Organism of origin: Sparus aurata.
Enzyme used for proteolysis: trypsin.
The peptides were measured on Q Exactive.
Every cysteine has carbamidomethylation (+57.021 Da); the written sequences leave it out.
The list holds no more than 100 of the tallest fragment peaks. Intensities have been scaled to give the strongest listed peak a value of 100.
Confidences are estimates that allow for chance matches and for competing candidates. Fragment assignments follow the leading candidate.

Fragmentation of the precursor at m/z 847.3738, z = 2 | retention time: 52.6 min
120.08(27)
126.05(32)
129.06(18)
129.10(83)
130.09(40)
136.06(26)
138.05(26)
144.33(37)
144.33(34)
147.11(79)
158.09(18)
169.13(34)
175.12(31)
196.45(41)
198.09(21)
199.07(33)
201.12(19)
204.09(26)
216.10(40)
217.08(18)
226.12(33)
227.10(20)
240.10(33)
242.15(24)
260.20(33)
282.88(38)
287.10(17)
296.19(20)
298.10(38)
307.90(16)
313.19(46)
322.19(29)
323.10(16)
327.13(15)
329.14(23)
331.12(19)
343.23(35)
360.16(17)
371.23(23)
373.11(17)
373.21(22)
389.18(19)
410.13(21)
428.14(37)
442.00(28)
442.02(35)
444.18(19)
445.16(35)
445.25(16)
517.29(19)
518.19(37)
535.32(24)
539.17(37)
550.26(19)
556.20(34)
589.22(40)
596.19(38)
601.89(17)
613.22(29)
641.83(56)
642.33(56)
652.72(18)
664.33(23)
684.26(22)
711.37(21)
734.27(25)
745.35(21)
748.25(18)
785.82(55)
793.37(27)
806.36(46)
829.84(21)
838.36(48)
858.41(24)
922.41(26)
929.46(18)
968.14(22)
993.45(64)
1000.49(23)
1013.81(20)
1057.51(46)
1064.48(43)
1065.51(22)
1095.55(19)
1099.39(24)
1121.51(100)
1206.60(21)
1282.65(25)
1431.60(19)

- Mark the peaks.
  147.11 y1 +K, 260.20 y2 +L, 517.29 y4 +EQ, 664.33 y5 +M(+15.99), 793.37 y6 +E, 922.41 y7 +E, 993.45 y8 +A, 1064.48 y9 +A, 1121.51 y10 +G, 216.10 b2 +QS, 331.12 b3 +D, 445.16 b4 +N, 129.10 y1-H2O, 130.09 y1-NH3, 371.23 y3-NH3, 858.41 y7-CH4SO, 929.46 y8-CH4SO, 1000.49 y9-CH4SO, 1057.51 y10-CH4SO, 198.09 b2-H2O, 199.07 b2-NH3, 428.14 b4-NH3, 556.20 b5-NH3, 613.22 b6-NH3, 838.36 prec-H2O^2, 329.14 internal-GAAE

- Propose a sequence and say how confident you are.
  QSDNQGAAEEM(+15.99)EQLK [99%]

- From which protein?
  Ribosome binding protein 1a (RRBP1, A0A671YV38), residues 905 to 919.

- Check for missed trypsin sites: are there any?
  None.